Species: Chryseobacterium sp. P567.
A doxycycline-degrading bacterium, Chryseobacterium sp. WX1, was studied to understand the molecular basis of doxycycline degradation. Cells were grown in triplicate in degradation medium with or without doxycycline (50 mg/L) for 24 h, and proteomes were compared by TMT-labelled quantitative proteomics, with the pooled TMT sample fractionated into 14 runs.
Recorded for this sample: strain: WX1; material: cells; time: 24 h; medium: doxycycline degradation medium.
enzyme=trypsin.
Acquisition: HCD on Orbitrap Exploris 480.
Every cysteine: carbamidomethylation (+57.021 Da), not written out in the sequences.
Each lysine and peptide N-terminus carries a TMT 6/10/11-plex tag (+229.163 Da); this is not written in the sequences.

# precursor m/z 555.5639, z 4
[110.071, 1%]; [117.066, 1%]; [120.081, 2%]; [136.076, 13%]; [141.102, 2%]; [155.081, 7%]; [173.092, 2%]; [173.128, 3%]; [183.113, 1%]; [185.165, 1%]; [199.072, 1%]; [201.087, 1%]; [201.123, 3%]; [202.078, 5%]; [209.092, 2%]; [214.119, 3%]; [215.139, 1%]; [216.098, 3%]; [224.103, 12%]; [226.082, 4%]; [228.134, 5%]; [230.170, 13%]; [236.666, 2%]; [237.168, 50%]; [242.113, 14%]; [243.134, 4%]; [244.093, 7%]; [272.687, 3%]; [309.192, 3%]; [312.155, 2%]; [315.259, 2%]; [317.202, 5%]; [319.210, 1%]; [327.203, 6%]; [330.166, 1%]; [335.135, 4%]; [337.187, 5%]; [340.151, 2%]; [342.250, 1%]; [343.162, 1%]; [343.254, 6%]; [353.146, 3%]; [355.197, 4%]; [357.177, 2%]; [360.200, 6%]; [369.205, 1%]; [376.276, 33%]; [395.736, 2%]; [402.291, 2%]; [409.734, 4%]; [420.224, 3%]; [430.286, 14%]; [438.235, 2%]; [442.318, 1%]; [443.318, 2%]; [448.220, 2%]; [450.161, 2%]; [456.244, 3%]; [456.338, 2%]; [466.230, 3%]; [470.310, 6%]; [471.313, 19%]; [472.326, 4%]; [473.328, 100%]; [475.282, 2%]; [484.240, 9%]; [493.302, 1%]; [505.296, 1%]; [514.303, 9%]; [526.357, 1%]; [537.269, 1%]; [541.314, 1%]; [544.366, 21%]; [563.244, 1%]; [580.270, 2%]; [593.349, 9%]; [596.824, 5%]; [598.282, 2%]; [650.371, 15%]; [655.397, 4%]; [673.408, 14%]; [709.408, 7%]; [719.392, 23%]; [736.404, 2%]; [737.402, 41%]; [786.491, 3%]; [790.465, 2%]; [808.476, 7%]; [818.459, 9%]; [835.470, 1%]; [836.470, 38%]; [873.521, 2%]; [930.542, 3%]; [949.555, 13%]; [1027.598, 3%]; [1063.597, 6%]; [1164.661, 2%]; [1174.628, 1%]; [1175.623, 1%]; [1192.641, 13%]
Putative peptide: SIYGSVINEPGSLEAPK, high
Modified residues: only the fixed ones | Monoisotopic mass: 2218.2251 Da | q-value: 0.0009 | Precursor neutral mass: 2218.226 Da | Order not shown by the fragments: none
Annotation: [(136.076, "imm Y"), (155.081, "int PG"), (173.092, "int EA-28"), (173.128, "int SL-28"), (183.113, "int SL-18"), (201.087, "int EA"), (201.123, "int SL"), (215.139, "int LE-28"), (216.098, "int NE-28"), (224.103, "int PGS-18"), (226.082, "int NE-18"), (228.134, "int IN"), (230.170, "tag ion"), (237.168, "y2^2"), (242.113, "int PGS"), (243.134, "int LE"), (244.093, "int NE"), (272.687, "y3^2"), (312.155, "int SLE-18"), (317.202, "b1"), (327.203, "int VIN"), (330.166, "int SLE"), (355.197, "int PGSL"), (357.177, "int INE"), (376.276, "y1"), (402.291, "a2"), (430.286, "b2"), (456.244, "int VINE"), (473.328, "y2"), (484.240, "int PGSLE"), (505.296, "y8-18^2"), (514.303, "y8^2"), (526.357, "y3-18"), (544.366, "y3"), (593.349, "b3"), (650.371, "b4"), (655.397, "y4-18"), (673.408, "y4"), (709.408, "a5"), (719.392, "b5-18"), (737.402, "b5"), (786.491, "y5"), (808.476, "a6"), (818.459, "b6-18"), (836.470, "b6"), (873.521, "y6"), (930.542, "y7"), (949.555, "b7"), (1027.598, "y8"), (1063.597, "b8"), (1174.628, "b9-18"), (1175.623, "b9-17"), (1192.641, "b9")]